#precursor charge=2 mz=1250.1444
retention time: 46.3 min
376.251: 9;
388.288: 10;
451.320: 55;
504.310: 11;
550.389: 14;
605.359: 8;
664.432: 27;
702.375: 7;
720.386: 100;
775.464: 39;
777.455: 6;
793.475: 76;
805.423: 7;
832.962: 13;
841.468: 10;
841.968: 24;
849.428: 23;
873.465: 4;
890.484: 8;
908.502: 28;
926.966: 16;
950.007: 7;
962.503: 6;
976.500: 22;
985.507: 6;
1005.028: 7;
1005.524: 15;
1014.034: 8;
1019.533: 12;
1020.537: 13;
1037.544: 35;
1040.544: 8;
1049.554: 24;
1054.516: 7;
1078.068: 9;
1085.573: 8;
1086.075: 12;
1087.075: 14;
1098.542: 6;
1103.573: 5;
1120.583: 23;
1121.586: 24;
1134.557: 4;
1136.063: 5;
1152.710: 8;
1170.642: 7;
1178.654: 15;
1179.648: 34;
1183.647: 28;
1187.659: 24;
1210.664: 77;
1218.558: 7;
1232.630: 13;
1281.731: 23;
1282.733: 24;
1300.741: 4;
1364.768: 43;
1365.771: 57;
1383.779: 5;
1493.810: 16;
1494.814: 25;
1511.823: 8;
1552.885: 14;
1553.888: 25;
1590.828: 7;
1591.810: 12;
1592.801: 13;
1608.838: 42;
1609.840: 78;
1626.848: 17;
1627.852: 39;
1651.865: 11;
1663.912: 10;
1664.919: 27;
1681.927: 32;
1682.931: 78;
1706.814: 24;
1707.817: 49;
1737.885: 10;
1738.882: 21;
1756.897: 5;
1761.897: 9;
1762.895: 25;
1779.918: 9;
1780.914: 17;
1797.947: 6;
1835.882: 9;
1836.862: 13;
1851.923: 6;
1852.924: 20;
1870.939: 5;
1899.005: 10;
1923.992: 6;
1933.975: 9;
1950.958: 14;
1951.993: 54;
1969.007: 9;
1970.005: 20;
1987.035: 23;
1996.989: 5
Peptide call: [TMTpro]-AQTDEK[TMTpro]T[Phospho]EDENVK[TMTpro] (prob. 0.99)
Modifications: a TMTpro tag on the N-terminus, a TMTpro tag on K6, phosphorylation on T7 and a TMTpro tag on K13; Calculated monoisotopic mass: 2498.2723 Da; Precursor error: +0.8 ppm; Backbone bonds with an ion: 12 of 12; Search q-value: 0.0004; Protein match: Chromodomain-helicase-DNA-binding protein 1 homolog, putative (PF3D7_1023900, Q8IJG6); Protein's organism: Plasmodium falciparum; Order taken from the database: none
Fragment assignments:
* 376.251 = b1
* 451.320 = y1
* 504.310 = b2
* 550.389 = y2
* 605.359 = b3
* 664.432 = y3
* 702.375 = b4-H2O
* 720.386 = b4
* 775.464 = y4-H2O
* 793.475 = y4
* 841.468 = y9-H3PO4²⁺
* 849.428 = b5
* 890.484 = y5-H2O
* 908.502 = y5
* 1019.533 = y6-H2O
* 1020.537 = y6-H2O isotope
* 1037.544 = y6
* 1120.583 = y7-H3PO4
* 1121.586 = y7-H3PO4 isotope
* 1218.558 = y7
* 1281.731 = b6
* 1282.733 = b6 isotope
* 1364.768 = b7-H3PO4
* 1365.771 = b7-H3PO4 isotope
* 1493.810 = b8-H3PO4
* 1494.814 = b8-H3PO4 isotope
* 1552.885 = y8-H3PO4
* 1553.888 = y8-H3PO4 isotope
* 1608.838 = b9-H3PO4
* 1609.840 = b9-H3PO4 isotope
* 1681.927 = y9-H3PO4
* 1706.814 = b9
* 1707.817 = b9 isotope
* 1737.885 = b10-H3PO4
* 1761.897 = y9-H2O
* 1779.918 = y9
* 1780.914 = y9 isotope
* 1851.923 = b11-H3PO4

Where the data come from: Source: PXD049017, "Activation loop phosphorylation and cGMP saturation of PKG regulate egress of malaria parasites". The sample material stems from Plasmodium falciparum 3D7. The sample: strain: 3D7; material: schizonts; treatment: compound 2 for 2 h then washout for 15 min; extract: phosphopeptides (SMOAC TiO2 and Fe-NTA), high pH reversed-phase fraction; tmt mix: PKG-GFP control, pkg T695A and pkg T695E lines (rapamycin treated), 3 biological x 2 technical replicates; fraction: 4. The sample was digested using trypsin. How were the spectra acquired? On Orbitrap Eclipse, using CID.